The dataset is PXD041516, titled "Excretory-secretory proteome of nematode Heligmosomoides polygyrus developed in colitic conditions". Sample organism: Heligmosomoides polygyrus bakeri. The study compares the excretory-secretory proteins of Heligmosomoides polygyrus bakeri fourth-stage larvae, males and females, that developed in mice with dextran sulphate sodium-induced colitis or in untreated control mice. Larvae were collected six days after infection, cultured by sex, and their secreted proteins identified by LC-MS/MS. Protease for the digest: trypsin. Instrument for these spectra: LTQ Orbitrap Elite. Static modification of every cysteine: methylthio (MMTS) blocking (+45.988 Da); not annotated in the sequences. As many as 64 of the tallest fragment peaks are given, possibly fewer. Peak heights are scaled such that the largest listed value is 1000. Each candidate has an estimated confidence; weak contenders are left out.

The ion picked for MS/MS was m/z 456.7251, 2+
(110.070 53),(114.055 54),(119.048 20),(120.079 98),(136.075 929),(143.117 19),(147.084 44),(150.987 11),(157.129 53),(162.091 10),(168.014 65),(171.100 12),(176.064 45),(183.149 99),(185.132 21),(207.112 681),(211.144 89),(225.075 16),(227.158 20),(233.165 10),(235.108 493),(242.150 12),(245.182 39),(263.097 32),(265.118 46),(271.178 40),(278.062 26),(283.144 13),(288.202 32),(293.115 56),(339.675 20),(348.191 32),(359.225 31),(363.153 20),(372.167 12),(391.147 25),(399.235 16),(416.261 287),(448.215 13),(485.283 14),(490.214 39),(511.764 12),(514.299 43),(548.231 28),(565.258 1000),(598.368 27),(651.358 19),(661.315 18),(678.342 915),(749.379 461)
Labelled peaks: 565.26 y5 | 136.08 imm(Y) | 678.34 y6 | 207.11 a2 | 235.11 b2 | 749.38 y7 | 416.26 y4 | 271.18 y2-NH3 | 348.19 b3 | 288.20 y2 | 548.23 y5-NH3 | 278.06 internal-CGA | 391.15 internal-AICG | 339.68 y6++ | 661.32 y6-NH3 | 399.24 y4-NH3 | 448.22 prec-NH3++ | 242.15 internal-GAL
Candidate peptides:
1. YAICGALR, 0.99
PTMs: only the fixed ones
Molecular formula: C39H65N11O10S2
Monoisotopic mass: 911.4357 Da
Mass error: -0.1 ppm
Organism: Heligmosomoides polygyrus
Observed mass: 911.436 Da
Residues the ladder does not order: G5-A6, L7-R8